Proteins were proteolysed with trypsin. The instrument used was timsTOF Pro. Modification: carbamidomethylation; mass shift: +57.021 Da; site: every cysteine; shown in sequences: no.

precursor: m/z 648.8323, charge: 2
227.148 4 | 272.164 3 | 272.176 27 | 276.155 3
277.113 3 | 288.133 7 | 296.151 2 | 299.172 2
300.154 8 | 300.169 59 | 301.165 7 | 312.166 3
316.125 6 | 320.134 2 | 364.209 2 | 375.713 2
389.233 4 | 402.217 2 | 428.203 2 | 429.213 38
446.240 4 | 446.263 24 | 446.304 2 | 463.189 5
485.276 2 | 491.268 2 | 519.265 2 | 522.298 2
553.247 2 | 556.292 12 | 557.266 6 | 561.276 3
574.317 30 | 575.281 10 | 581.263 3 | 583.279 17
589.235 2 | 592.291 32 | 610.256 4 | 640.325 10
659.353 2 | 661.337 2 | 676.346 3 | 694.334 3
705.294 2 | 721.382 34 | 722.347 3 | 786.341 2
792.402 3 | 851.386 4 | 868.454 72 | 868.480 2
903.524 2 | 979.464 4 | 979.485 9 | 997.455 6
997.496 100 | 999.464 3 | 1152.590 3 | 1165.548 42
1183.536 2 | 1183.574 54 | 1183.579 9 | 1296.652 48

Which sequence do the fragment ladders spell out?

Converting the precursor at m/z 648.8323 (2+) to neutral mass gives 1295.650 Da.

The y ladder begins at 19.018 (water plus a proton) and is read from the C-terminus:
y2 276.155: +257.137 = possibly E + K, or R + T (order not shown)
y3 389.233: +113.078 = L/I
y4 446.263: +57.030 = G
y5 574.317: +128.054 = Q
y6 721.382: +147.065 = F
y7 868.454: +147.072 = F
y8 997.496: +129.042 = E
y9 1183.579: +186.083 = W
Between the last y ion and the whole peptide (MH+): 113.08 = L/I

Series: b; read from: N-terminus; start: a proton (1.007):
b2 300.169: +299.162 = possibly L/I + W (order not shown)
b3 429.213: +129.044 = E

That gives LWEFFQGL<gap 257.137>; these steps do not settle the rest. Leu and Ile weigh the same, so both are written L.

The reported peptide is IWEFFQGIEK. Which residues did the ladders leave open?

- EK: calculated 257.138, observed 257.137
The peptide's calculated mass is 1295.655 Da.

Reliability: near certain
What each peak is:
a2	272.18
y2	276.16
QGI internal	299.17
GIE internal	300.15
b2	300.17
y3	389.23
b3	429.21
FQGI internal	446.24
y4	446.26
y5	574.32
y9-H2O(2+)	583.28
y9(2+)	592.29
p-NH3(2+)	640.33
y6	721.38
y7	868.45
y8-H2O	979.49
y8	997.50
y9	1183.58
p	1296.65